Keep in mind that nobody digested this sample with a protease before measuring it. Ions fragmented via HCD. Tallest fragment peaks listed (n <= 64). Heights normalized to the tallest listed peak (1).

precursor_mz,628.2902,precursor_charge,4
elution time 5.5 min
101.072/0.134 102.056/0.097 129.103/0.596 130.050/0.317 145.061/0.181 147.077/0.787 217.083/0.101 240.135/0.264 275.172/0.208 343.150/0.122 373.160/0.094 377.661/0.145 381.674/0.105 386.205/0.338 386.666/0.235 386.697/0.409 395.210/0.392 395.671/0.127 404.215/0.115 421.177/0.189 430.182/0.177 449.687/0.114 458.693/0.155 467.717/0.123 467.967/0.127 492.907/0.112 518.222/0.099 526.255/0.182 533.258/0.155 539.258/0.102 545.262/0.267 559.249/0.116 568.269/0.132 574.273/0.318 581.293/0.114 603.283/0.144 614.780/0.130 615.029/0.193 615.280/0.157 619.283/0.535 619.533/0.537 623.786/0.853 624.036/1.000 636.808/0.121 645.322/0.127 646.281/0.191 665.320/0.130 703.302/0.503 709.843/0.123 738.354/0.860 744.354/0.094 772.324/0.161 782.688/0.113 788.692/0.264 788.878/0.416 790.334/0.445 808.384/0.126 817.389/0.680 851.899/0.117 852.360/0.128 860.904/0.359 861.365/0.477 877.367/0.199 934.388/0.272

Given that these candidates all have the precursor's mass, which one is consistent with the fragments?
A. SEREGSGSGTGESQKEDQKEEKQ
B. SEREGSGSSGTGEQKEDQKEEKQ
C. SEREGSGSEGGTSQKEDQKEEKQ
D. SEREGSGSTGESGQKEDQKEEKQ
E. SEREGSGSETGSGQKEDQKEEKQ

Answer: B
b and y ions matched: 19 for A, 27 for B, 19 for C, 19 for D and 19 for E.

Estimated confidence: 99%
Assigned peaks:
mz,ion
147.077,y1
275.172,y2
404.215,y3
533.258,y4
395.210,y6++
581.293,y9++
645.322,y10++
709.843,y11++
738.354,y12++
788.878,y13++
526.255,y13+++
817.389,y14++
545.262,y14+++
860.904,y15++
574.273,y15+++
603.283,y16+++
217.083,b2
559.249,b5
646.281,b6
703.302,b7
790.334,b8
395.671,b8++
877.367,b9
934.388,b10
518.222,b11++
861.365,b17++
788.692,b22+++
130.050,y1-NH3
386.205,y3-H2O
386.697,y6-NH3++
636.808,y10-NH3++
851.899,y15-H2O++
343.150,b7-H2O++
772.324,b8-H2O
386.666,b8-H2O++
430.182,b9-H2O++
458.693,b10-H2O++
852.360,b17-H2O++
623.786,p-H2O++++
624.036,p-NH3++++
145.061,int. GS
101.072,Imm-Q
102.056,Imm-E